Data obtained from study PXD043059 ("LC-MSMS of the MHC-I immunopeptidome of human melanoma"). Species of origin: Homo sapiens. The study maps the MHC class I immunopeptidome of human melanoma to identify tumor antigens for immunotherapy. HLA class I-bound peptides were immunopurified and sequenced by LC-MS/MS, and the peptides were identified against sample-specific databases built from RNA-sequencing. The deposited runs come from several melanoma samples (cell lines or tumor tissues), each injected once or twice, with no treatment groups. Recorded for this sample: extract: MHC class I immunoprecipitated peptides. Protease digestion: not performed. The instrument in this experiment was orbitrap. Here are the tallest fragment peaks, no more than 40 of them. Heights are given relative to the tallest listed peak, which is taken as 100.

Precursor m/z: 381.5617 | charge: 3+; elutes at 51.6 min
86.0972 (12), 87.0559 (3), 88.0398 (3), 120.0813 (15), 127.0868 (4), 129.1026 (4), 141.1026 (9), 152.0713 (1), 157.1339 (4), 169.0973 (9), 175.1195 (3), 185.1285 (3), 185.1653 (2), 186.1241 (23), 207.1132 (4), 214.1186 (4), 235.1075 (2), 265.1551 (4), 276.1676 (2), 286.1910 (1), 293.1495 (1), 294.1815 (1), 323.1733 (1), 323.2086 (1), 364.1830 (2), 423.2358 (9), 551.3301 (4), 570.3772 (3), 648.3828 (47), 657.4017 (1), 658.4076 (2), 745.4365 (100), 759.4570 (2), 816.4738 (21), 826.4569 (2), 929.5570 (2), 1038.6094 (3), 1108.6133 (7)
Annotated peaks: 745.44 y6; 648.38 y5; 186.12 a2; 816.47 y7; 120.08 imm. F; 86.10 imm. L/I; 423.24 y3; 141.10 int AP-CO; 169.10 int AP; 214.12 b2; 157.13 int IA-CO; 551.33 y4; 185.13 int IA; 175.12 y1; 87.06 a1; 929.56 y8; 276.17 y2; 323.21 int PPK
Best hit: NVIAPPKFTR
ID confidence: 0.99
Alternatives: none
PTMs: none; Formula: C53H87N15O13; Precursor error: +2.2 ppm; Intensity explained: 85%; Organism: Homo sapiens; Measured neutral mass: 1141.663 Da; Order not fixed by the main ion series: N1-V2